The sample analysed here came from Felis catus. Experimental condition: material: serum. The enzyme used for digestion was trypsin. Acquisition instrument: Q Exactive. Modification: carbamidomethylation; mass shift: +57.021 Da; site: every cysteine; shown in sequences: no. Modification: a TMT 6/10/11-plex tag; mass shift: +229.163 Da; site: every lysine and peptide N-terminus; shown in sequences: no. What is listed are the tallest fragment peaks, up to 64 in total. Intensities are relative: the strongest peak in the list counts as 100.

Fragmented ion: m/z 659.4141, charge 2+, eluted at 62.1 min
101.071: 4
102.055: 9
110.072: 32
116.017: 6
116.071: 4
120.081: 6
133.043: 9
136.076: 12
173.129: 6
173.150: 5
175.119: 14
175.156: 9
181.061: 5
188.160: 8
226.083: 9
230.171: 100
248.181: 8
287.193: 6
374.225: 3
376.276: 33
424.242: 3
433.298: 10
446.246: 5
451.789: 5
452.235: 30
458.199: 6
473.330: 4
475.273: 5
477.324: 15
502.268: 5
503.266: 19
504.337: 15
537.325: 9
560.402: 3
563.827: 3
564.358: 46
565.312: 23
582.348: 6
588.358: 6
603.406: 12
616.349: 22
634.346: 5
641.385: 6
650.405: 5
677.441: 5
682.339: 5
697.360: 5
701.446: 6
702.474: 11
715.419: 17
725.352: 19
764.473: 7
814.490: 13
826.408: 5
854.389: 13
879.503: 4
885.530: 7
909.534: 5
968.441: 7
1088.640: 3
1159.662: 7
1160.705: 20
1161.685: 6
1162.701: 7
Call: GSEIVVAGK (probable)
PTMs: only the fixed ones; Molecular formula: C53[13C]8H106N12[15N]2O17; Calculated mass: 1316.8069 Da; Error: +5.1 ppm; Intensity explained: 40%; Backbone bonds with an ion: 8 of 8; Precursor neutral mass: 1316.814 Da
Peak identities: y1+ = 376.276, y2+ = 433.298, y3+ = 504.337, y4+ = 603.406, y5+ = 702.474, b1+ = 287.193, b2+ = 374.225, b3+ = 503.266, b4+ = 616.349, b5+ = 715.419, b6+ = 814.490, b7+ = 885.530, a3+ = 475.273, a4+ = 588.358, prec-H2O++ = 650.405, imm. E = 102.055, whole tag = 230.171